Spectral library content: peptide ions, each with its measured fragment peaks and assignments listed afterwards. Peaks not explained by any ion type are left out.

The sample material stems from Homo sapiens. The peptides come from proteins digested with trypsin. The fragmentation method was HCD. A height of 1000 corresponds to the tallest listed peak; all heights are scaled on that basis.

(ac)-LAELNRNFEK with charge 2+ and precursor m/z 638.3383
102.06  89 [imm(E)]
120.08  179 [imm(F)]
128.11  1000 [a1]
129.10  275 [y1-H2O]
130.09  194 [y1-NH3]
147.11  467 [y1]
199.14  477 [a2]
209.13  235 [b2-H2O]
227.14  428 [b2]
258.14  144 [y2-H2O]
276.15  136 [y2]
356.18  342 [b3]
629.33  693 [precursor-H2O^2]
807.41  301 [y6]
853.45  136 [b7]
903.48  100 [y7-NH3]
920.49  303 [y7]
Est. probability: 99%